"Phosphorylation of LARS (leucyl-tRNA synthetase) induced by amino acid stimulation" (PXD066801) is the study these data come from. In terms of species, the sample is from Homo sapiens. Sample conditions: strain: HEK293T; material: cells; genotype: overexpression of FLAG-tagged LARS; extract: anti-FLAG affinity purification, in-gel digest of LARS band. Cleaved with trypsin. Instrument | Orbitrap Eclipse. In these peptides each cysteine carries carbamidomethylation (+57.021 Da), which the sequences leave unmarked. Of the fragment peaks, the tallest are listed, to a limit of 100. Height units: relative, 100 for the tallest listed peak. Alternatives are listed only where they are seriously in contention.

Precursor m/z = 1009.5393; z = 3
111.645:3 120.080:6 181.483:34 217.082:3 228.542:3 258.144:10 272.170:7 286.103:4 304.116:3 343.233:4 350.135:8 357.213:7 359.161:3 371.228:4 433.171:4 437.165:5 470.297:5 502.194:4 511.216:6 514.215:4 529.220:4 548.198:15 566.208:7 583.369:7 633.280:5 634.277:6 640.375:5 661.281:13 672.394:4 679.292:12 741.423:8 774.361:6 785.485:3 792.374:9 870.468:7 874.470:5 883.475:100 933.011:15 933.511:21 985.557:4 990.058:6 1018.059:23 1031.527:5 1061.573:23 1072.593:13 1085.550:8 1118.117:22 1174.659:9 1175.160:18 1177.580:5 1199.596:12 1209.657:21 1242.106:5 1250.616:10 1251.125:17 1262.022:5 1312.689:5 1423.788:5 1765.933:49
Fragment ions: y17^2 at 883.475, y17 at 1765.933, y20^2 at 1018.059, y21^2 at 1061.573, y22^2 at 1118.117, y11 at 1209.657, y18^2 13C at 933.511, y23^2 13C at 1175.160, y18^2 at 933.011, b5-H2O at 548.198, y10 at 1072.593, b6-H2O at 661.281, b6 at 679.292, LSG internal at 258.144, y23^2 at 1174.659, b7 at 792.374, SFD internal at 350.135, SGLV internal at 357.213, b5 at 566.208, Imm-F at 120.080, b7-H2O at 774.361, y13 at 1423.788, y17-H2O^2 at 874.470, SSFD internal at 437.165, y6 at 672.394, b3-H2O at 286.103, ILSG internal at 371.228, b4-H2O at 433.171, y9 at 985.557, y7 at 785.485, b3 at 304.116, b2 at 217.082
Proposed peptide: ESSFDIILSGLVPGSTTLHSAEILAEIAR (prob. 0.99)
Mods: none
Theoretical neutral mass: 3025.5972 Da
Precursor mass error: -0.4 ppm
Taxon: Homo sapiens
Neutral mass: 3025.596 Da
Probable co-eluting peptide: EDANVFASAMMHALEVLNSQETGPTLPR (3+, m/z 1010.15): y2 at 272.170, b5 at 529.220, y6 at 640.375, y7 at 741.423, y8 at 870.468, y10 at 1085.550, y11 at 1199.596, y12 at 1312.689